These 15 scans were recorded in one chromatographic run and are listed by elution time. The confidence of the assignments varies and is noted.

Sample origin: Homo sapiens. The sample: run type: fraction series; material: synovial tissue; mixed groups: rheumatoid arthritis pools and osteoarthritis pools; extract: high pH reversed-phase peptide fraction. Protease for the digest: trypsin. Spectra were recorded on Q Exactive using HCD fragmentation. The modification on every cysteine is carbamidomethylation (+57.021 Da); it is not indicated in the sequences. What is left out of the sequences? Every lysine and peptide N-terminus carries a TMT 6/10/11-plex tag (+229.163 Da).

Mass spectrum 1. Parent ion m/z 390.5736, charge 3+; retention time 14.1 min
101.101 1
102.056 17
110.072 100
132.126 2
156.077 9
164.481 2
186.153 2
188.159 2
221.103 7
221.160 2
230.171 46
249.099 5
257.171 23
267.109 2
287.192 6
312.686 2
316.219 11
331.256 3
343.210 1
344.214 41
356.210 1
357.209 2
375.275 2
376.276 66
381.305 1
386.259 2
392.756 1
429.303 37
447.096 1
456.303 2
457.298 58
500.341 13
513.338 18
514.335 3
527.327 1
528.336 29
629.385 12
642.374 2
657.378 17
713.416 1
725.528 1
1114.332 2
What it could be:
#1 GGLAEHK - confident, 99%
Mods: only the fixed ones | Calculated monoisotopic mass: 1168.6970 Da | Share of listed intensity explained: 91% | Taxon: Homo sapiens | Cleavage: one end was not made by the enzyme | Order not shown by the fragments: none
Matched peaks: 376.276 y1, 513.338 y2, 257.171 y2++, 642.374 y3, 713.416 y4, 357.209 y4++, 287.192 b1, 344.214 b2, 457.298 b3, 528.336 b4, 657.378 b5, 312.686 y3-H2O++, 316.219 a2, 429.303 a3, 500.341 a4, 629.385 a5, 249.099 internal-EH-H2O, 267.109 internal-EH, 102.056 immonium E, 110.072 immonium H, 230.171 cleaved tag

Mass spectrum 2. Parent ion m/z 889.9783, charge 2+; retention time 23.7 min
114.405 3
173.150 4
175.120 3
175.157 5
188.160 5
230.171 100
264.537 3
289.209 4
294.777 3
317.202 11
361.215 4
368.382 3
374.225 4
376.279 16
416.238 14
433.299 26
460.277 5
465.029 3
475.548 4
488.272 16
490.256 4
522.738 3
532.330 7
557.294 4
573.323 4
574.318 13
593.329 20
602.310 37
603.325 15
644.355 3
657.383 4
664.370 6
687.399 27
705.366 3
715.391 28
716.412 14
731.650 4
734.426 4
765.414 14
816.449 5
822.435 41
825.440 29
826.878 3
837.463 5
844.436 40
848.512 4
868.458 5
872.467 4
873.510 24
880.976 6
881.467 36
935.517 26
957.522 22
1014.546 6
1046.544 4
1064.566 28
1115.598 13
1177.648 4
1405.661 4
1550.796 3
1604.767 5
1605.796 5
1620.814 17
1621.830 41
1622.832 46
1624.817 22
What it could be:
#1 SGNNIELGTACGK - confident, 99%
Mods: only the fixed ones | Calculated monoisotopic mass: 1777.9398 Da | Share of listed intensity explained: 62% | Taxon: Homo sapiens | Cleavage: one end was not made by the enzyme | Order not shown by the fragments: none
Matched peaks: 376.279 y1, 433.299 y2, 593.329 y3, 664.370 y4, 765.414 y5, 822.435 y6, 935.517 y7, 1064.566 y8, 1177.648 y9, 317.202 b1, 374.225 b2, 488.272 b3, 602.310 b4, 715.391 b5, 844.436 b6, 957.522 b7, 1014.546 b8, 1115.598 b9, 1046.544 y8-H2O, 289.209 a1, 460.277 a3, 574.318 a4, 687.399 a5, 880.976 precursor-H2O++, 881.467 precursor-NH3++, 230.171 cleaved tag

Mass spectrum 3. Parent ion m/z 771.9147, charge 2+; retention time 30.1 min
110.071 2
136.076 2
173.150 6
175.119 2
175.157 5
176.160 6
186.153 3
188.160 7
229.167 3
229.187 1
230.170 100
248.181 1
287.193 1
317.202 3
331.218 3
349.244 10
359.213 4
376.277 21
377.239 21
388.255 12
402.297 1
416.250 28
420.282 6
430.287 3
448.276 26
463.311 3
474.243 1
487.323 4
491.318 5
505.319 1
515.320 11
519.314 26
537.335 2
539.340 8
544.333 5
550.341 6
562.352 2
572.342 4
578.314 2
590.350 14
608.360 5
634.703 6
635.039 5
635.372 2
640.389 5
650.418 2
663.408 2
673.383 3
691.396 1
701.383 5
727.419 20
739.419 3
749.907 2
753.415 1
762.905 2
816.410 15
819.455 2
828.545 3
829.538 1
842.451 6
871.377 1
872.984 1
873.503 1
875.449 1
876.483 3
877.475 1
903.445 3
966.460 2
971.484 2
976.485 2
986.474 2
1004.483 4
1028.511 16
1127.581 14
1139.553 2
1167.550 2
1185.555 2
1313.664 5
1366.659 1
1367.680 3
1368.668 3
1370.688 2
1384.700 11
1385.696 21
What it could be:
#1 WVGEDSTYK - confident, 99%
Mods: only the fixed ones | Calculated monoisotopic mass: 1541.8132 Da | Share of listed intensity explained: 51% | Taxon: Homo sapiens | Cleavage: one end was not made by the enzyme | Order not shown by the fragments: none
Matched peaks: 376.277 y1, 539.340 y2, 640.389 y3, 727.419 y4, 842.451 y5, 971.484 y6, 1028.511 y7, 1127.581 y8, 416.250 b1, 515.320 b2, 572.342 b3, 701.383 b4, 816.410 b5, 903.445 b6, 1004.483 b7, 1167.550 b8, 986.474 b7-H2O, 388.255 a1, 487.323 a2, 875.449 a6, 1139.553 a8, 762.905 precursor-H2O++, 136.076 immonium Y, 230.170 cleaved tag

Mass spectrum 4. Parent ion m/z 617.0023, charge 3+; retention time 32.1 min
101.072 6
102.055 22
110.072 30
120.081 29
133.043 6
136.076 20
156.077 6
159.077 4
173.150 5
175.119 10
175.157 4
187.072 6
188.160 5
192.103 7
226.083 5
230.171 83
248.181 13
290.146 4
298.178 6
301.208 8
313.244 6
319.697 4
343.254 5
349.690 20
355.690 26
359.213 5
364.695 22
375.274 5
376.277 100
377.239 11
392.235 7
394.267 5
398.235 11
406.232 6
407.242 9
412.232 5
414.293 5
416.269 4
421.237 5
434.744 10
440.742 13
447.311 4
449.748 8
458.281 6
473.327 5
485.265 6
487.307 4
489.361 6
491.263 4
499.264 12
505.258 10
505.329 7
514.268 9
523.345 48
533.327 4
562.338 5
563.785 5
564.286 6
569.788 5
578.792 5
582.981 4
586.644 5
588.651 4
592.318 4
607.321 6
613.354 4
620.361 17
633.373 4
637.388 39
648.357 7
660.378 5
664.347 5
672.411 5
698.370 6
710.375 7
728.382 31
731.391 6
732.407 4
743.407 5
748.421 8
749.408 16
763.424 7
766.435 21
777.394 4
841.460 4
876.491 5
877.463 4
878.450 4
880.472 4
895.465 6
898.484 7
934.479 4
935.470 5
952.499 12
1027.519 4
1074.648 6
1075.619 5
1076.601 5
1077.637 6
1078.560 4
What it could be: unidentified

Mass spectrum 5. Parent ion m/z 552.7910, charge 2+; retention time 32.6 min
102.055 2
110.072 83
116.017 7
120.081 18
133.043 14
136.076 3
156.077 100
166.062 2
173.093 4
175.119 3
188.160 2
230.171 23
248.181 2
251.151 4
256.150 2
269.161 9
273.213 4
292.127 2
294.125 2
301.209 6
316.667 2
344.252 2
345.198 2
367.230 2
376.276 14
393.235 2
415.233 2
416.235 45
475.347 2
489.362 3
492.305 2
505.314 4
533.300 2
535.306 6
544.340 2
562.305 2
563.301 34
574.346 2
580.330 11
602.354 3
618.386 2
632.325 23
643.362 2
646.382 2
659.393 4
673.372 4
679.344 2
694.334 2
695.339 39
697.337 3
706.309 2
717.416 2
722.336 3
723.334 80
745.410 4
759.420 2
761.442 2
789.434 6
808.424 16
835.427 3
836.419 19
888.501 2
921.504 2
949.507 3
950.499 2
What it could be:
#1 ADFCIIH - confident, 98%
Mods: only the fixed ones | Calculated monoisotopic mass: 1103.5637 Da | Share of listed intensity explained: 76% | Cleavage: one end was not made by the enzyme | Order not shown by the fragments: none
Matched peaks: 156.077 y1, 269.161 y2, 301.209 b1, 416.235 b2, 563.301 b3, 723.334 b4, 836.419 b5, 949.507 b6, 251.151 y2-H2O, 273.213 a1, 535.306 a3, 695.339 a4, 808.424 a5, 921.504 a6, 110.072 immonium H, 120.081 immonium F, 133.043 immonium C(cam), 230.171 cleaved tag

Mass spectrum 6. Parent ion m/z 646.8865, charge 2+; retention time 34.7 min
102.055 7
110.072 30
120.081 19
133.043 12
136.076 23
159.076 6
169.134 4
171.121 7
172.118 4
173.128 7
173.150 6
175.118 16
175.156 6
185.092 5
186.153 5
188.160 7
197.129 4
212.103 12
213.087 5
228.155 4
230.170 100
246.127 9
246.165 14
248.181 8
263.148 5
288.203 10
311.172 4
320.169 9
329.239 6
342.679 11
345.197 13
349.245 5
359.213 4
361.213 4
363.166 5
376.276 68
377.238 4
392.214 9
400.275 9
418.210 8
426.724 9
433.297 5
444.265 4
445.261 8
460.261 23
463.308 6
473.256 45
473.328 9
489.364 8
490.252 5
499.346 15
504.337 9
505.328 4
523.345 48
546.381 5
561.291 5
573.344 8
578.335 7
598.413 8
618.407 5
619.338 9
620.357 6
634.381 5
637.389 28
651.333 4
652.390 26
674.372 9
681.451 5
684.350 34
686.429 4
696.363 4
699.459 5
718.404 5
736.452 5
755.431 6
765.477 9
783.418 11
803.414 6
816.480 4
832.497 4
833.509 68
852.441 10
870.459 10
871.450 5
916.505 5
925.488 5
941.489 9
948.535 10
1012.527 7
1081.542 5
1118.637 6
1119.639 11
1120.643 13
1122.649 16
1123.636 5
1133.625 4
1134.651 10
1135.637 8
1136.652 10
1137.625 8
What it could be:
#1 MEAIELK isolated at M+1 - likely, 70%
Matched peaks: 376.276 y1, 489.364 y2, 618.407 y3, 361.213 b1, 490.252 b2, 561.291 b3, 674.372 b4, 803.414 b5, 916.505 b6, 637.389 precursor-H2O++, 102.055 immonium E, 230.170 cleaved tag

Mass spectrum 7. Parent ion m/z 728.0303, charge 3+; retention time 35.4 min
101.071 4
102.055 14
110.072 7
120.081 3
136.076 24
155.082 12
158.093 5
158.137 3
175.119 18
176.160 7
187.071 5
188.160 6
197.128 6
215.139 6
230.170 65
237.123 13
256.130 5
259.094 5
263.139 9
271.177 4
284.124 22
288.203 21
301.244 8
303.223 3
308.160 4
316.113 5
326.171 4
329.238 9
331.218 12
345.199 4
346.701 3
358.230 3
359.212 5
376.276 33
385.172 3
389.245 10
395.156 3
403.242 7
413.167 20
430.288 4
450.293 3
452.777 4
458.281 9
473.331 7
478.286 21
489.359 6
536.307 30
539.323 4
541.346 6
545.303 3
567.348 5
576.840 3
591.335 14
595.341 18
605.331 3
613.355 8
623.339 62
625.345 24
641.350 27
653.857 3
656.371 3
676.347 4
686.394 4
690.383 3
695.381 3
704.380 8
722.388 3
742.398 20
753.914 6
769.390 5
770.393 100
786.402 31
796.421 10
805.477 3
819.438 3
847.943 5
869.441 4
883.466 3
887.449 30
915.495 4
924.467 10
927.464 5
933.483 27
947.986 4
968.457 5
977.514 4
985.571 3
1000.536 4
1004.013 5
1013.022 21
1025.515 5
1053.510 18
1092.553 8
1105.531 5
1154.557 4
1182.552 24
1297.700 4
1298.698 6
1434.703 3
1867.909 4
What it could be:
#1 TFYEPGEEITYSCK - confident, 99%
Mods: only the fixed ones | Calculated monoisotopic mass: 2181.0706 Da | Share of listed intensity explained: 59% | Taxon: Homo sapiens | Order not shown by the fragments: P5-G6
Matched peaks: 376.276 y1, 536.307 y2, 623.339 y3, 786.402 y4, 887.449 y5, 1000.536 y6, 331.218 b1, 478.286 b2, 641.350 b3, 770.393 b4, 924.467 b6, 1053.510 b7, 1182.552 b8, 605.331 y3-H2O, 869.441 y5-H2O, 303.223 a1, 450.293 a2, 613.355 a3, 742.398 a4, 1025.515 a7, 1154.557 a8, 155.082 internal-PG, 187.071 internal-GE, 197.128 internal-IT-H2O, 215.139 internal-IT, 259.094 internal-EE, 284.124 internal-EPG, 316.113 internal-GEE, 413.167 internal-EPGE, 102.055 immonium E, 120.081 immonium F, 136.076 immonium Y, 230.170 cleaved tag

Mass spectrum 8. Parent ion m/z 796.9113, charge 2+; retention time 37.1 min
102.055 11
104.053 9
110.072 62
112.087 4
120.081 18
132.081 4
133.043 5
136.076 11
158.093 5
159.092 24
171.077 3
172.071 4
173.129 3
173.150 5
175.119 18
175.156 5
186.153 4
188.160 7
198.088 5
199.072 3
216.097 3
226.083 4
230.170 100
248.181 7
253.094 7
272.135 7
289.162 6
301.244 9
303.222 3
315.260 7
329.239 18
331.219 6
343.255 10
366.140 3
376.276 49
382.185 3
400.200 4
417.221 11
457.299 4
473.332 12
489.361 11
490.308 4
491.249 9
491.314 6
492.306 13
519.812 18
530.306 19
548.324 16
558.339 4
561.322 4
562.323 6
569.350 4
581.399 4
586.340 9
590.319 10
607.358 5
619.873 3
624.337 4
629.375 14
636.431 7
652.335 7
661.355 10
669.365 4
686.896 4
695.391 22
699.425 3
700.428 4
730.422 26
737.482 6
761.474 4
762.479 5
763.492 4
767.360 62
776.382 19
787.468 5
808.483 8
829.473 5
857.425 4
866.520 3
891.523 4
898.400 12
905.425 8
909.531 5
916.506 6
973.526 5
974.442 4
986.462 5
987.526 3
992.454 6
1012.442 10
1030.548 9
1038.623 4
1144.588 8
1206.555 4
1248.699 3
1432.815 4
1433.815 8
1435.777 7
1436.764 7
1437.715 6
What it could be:
#1 IWASEDGRCIR isolated at M+1 - possible, 60%
Matched peaks: 175.119 y1, 661.355 y5, 776.382 y6, 905.425 y7, 992.454 y8, 343.255 b1, 1144.588 b8, 158.093 y1-NH3, 974.442 y8-H2O, 315.260 a1, 102.055 immonium E, 112.087 immonium R-NH3, 133.043 immonium C(cam), 159.092 immonium W, 230.170 cleaved tag

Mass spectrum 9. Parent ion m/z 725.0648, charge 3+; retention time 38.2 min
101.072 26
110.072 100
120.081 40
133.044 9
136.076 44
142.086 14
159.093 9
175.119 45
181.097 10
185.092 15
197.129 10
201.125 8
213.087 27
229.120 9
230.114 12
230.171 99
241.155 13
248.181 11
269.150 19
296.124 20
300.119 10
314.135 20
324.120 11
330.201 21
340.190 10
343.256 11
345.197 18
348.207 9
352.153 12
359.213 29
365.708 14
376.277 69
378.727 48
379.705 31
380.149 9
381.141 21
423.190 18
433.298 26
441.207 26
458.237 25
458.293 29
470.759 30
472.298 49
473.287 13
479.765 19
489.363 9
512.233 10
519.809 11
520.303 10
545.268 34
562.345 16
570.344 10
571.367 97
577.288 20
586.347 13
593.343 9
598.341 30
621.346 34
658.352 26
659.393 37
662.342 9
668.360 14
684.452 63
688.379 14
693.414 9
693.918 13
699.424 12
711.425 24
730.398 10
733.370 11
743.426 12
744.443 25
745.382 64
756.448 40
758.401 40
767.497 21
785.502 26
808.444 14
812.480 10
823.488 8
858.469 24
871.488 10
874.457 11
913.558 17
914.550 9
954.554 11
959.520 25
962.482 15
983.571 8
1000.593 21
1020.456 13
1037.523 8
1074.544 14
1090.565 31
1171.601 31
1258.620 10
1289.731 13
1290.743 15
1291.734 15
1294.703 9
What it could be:
#1 EIVMTQSPPTLSLSPGER isolated at M+2 - confident, 98%
Mods: only the fixed ones | Calculated monoisotopic mass: 2170.1507 Da | Share of listed intensity explained: 26% | Taxon: Homo sapiens | Order not shown by the fragments: M4-P9, G16-E17
Matched peaks: 175.119 y1, 181.097 y3++, 458.237 y4, 545.268 y5, 658.352 y6, 745.382 y7, 858.469 y8, 959.520 y9, 359.213 b1, 472.298 b2, 571.367 b3, 441.207 y4-NH3, 101.072 immonium Q, 230.171 cleaved tag

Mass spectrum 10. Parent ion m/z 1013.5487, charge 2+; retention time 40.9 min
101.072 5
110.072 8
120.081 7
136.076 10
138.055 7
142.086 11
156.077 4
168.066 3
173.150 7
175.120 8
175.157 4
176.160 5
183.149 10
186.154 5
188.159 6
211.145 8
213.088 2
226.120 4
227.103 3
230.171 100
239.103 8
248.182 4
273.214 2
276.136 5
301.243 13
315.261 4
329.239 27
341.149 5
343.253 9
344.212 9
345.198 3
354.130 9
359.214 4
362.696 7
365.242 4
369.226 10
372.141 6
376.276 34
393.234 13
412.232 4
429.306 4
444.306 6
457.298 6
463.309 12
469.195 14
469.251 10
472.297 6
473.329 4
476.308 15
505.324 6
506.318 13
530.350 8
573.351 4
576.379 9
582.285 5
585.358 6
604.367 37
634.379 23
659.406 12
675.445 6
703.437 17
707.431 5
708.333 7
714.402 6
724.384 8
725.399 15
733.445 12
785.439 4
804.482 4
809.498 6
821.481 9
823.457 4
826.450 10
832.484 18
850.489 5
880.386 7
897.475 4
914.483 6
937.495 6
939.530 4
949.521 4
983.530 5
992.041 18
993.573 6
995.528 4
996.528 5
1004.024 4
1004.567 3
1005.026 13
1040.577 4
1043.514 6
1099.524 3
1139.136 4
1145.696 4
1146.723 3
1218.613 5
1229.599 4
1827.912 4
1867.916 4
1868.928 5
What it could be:
#1 ITEGTTQEEFPWK isolated at M+2 - unlikely, 25%
#2 YLQVECDRQVEK isolated at M+1 - unlikely, 20%
Matched peaks for the leading candidate: 376.276 y1, 659.406 y3, 343.253 b1, 444.306 b2, 573.351 b3, 1218.613 b9, 315.261 a1, 1004.024 precursor-NH3++, 101.072 immonium Q, 120.081 immonium F, 230.171 cleaved tag

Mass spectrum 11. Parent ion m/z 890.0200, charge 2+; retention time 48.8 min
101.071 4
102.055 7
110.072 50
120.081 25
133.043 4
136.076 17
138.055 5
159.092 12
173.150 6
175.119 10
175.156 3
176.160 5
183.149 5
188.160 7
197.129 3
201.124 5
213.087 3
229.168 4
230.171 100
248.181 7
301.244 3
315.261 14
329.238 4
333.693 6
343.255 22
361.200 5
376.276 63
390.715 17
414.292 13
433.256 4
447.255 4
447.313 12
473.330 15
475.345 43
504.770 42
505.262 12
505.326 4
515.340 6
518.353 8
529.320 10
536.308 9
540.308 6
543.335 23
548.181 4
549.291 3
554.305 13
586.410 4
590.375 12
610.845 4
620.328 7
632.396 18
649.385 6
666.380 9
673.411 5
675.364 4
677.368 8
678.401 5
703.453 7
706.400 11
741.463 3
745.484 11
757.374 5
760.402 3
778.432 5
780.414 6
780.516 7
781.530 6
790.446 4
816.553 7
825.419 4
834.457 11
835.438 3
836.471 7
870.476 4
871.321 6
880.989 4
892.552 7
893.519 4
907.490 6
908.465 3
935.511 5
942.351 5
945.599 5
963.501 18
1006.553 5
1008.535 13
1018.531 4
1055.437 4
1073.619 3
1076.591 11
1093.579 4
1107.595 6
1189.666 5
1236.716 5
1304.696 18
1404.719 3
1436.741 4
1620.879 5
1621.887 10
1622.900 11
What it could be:
#1 LAEYQELLDVK - confident, 99%
Mods: only the fixed ones | Calculated monoisotopic mass: 1778.0231 Da | Share of listed intensity explained: 42% | Taxon: Homo sapiens | Cleavage: one end was not made by the enzyme | Order not shown by the fragments: none
Matched peaks: 376.276 y1, 475.345 y2, 590.375 y3, 703.453 y4, 1236.716 y8, 343.255 b1, 414.292 b2, 543.335 b3, 706.400 b4, 834.457 b5, 963.501 b6, 1076.591 b7, 1189.666 b8, 1304.696 b9, 315.261 a1, 515.340 a3, 678.401 a4, 935.511 a6, 101.071 immonium Q, 102.055 immonium E, 136.076 immonium Y, 230.171 cleaved tag

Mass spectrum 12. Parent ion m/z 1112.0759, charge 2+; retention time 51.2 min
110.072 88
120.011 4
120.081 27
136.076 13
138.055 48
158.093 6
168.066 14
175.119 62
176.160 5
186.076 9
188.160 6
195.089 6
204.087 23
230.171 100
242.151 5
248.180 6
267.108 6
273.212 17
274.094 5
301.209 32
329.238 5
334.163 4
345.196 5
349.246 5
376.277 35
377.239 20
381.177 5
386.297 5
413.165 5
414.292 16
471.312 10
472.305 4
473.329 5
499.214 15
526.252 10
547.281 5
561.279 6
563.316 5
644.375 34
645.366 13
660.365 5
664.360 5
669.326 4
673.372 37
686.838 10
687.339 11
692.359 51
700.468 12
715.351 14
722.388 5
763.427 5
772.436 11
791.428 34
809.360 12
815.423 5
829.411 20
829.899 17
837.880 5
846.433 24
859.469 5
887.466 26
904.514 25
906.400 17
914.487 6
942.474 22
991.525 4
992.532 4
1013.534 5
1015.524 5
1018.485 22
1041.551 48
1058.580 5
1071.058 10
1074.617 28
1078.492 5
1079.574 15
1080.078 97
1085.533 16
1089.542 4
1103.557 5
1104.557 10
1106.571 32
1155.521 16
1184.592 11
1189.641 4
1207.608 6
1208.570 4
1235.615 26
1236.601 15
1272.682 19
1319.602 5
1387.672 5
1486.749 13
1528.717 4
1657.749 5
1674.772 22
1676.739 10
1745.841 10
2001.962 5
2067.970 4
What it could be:
#1 ALGSDVDM(+15.99)DVLTTLSLGDR - confident, 99%
Mods: oxidation on M8 | Calculated monoisotopic mass: 2222.1303 Da | Share of listed intensity explained: 33% | Taxon: Homo sapiens | Cleavage: one end was not made by the enzyme | Order not shown by the fragments: S4-D5, V10-T13, S15-D18
Matched peaks: 175.119 y1, 547.281 y5, 660.365 y6, 1074.617 y10, 1189.641 y11, 301.209 b1, 414.292 b2, 471.312 b3, 673.372 b5, 772.436 b6, 887.466 b7, 158.093 y1-NH3, 1272.682 y12-CH4SO, 1085.533 b9-CH4SO, 1184.592 b10-CH4SO, 273.212 a1, 386.297 a2, 859.469 a7, 1080.078 precursor-CH4SO++, 1103.557 precursor-NH3++, 230.171 cleaved tag

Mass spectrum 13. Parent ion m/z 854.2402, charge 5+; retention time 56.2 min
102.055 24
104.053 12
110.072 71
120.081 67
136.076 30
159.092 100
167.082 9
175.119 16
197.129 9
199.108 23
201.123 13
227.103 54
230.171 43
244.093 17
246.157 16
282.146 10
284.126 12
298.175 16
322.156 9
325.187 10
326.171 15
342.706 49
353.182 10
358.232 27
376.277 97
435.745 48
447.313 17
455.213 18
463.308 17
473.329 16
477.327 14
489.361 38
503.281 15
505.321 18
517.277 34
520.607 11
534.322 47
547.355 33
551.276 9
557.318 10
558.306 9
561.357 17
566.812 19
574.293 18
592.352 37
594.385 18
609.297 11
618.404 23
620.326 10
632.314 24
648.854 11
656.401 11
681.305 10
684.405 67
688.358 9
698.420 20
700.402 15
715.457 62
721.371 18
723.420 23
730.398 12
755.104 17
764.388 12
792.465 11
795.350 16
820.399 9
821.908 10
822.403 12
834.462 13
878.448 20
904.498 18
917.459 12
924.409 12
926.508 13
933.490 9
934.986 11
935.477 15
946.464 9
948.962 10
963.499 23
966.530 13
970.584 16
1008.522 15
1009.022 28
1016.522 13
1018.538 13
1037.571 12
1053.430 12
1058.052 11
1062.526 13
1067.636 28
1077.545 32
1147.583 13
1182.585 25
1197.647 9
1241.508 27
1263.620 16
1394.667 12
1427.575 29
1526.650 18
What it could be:
#1 DFQTLENWMLQTLNEEPVTPEPEVEPPSAPELK isolated at M+1 - probable, 85%
Mods: only the fixed ones | Calculated monoisotopic mass: 4265.1496 Da | Share of listed intensity explained: 37% | Taxon: Homo sapiens | Order not shown by the fragments: D1-Q3, L10-E25, P27-A29
Matched peaks: 376.277 y1, 489.361 y2, 618.404 y3, 715.457 y4, 358.232 y4++, 970.584 y7, 1067.636 y8, 534.322 y8++, 620.326 b3, 721.371 b4, 834.462 b5, 963.499 b6, 1077.545 b7, 1263.620 b8, 1394.667 b9, 946.464 b6-NH3, 282.146 internal-PPS, 298.175 internal-PVT, 326.171 internal-EPV, 353.182 internal-PPSA, 455.213 internal-EEPV, 102.055 immonium E, 104.053 immonium M, 120.081 immonium F, 159.092 immonium W, 230.171 cleaved tag

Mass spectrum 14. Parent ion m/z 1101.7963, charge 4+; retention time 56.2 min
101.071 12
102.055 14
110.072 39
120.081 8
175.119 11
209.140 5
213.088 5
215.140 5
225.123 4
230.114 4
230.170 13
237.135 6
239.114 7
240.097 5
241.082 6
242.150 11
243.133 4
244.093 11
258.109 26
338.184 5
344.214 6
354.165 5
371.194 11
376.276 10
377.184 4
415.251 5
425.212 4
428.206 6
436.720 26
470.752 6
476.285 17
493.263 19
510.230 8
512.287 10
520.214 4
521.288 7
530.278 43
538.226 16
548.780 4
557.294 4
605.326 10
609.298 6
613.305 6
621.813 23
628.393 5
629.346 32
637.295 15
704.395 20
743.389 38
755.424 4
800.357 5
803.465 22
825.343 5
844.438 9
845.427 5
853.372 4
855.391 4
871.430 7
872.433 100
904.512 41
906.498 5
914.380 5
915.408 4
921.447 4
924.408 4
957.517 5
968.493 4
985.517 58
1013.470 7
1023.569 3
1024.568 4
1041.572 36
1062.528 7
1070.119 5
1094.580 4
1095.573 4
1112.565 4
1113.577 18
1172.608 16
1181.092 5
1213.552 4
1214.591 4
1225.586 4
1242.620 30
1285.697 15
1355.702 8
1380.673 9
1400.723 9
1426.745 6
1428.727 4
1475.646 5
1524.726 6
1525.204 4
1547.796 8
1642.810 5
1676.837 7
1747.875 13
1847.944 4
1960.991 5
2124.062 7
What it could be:
#1 NADVNELQEIASEPDSTHVYNVAEFDLMHTVVESLTR isolated at M+2 - confident, 99%
Mods: only the fixed ones | Calculated monoisotopic mass: 4401.1274 Da | Share of listed intensity explained: 78% | Taxon: Homo sapiens | Order not shown by the fragments: S12-E13, P14-V19, N21-V22, S34-T36
Matched peaks: 175.119 y1, 476.285 y4, 605.326 y5, 704.395 y6, 803.465 y7, 904.512 y8, 1041.572 y9, 521.288 y9++, 1172.608 y10, 1285.697 y11, 1400.723 y12, 1547.796 y13, 1676.837 y14, 1747.875 y15, 1960.991 y17, 2124.062 y18, 1062.528 y18++, 1380.673 y24++, 344.214 b1, 415.251 b2, 530.278 b3, 629.346 b4, 743.389 b5, 872.433 b6, 985.517 b7, 1113.577 b8, 1242.620 b9, 1355.702 b10, 1426.745 b11, 1642.810 b13, 1023.569 y9-H2O, 512.287 y9-H2O++, 968.493 b7-NH3, 1095.573 b8-H2O, 1225.586 b9-NH3, 844.438 a6, 957.517 a7, 209.140 internal-HV-CO, 213.088 internal-PD, 215.140 internal-LT, 225.123 internal-EL-H2O, 230.114 internal-QE-CO, 237.135 internal-HV, 239.114 internal-TH, 240.097 internal-QE-H2O, 242.150 internal-LQ, 243.133 internal-EL, 244.093 internal-NE, 258.109 internal-QE, 338.184 internal-THV, 371.194 internal-ELQ, 377.184 internal-VYN, 425.212 internal-STHV, 538.226 internal-PDSTH, 637.295 internal-PDSTHV, 101.071 immonium Q, 102.055 immonium E, 110.072 immonium H, 120.081 immonium F, 230.170 cleaved tag, 1024.568 y9-H2O isotope

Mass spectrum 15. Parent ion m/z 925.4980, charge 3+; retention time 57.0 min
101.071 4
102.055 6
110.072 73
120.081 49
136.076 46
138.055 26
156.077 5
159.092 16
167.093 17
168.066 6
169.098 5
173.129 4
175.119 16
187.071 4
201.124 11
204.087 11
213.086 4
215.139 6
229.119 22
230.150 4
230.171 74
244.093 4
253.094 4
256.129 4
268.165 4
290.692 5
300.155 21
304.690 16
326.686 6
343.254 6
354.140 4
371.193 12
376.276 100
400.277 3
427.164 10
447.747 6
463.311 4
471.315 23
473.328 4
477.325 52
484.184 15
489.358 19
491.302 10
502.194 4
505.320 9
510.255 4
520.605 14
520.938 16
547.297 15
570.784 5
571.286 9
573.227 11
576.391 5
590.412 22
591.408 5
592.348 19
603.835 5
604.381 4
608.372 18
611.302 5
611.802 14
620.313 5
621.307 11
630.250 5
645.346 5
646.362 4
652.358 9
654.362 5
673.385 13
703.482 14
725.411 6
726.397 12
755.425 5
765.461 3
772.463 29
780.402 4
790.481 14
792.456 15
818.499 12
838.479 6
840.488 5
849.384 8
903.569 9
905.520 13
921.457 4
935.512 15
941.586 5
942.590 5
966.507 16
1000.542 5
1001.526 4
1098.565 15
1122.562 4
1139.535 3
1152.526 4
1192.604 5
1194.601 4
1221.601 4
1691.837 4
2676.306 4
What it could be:
#1 ACVIVYYIEDDGEIISDVLK isolated at M+2 - probable, 85%
Mods: only the fixed ones | Calculated monoisotopic mass: 2771.4709 Da | Share of listed intensity explained: 29% | Taxon: Homo sapiens | Order not shown by the fragments: A1-I4, I8-I14, S16-V18
Matched peaks: 376.276 y1, 489.358 y2, 790.481 y5, 903.569 y6, 673.385 b4, 772.463 b5, 935.512 b6, 1098.565 b7, 300.155 internal-GEI, 102.055 immonium E, 136.076 immonium Y, 230.171 cleaved tag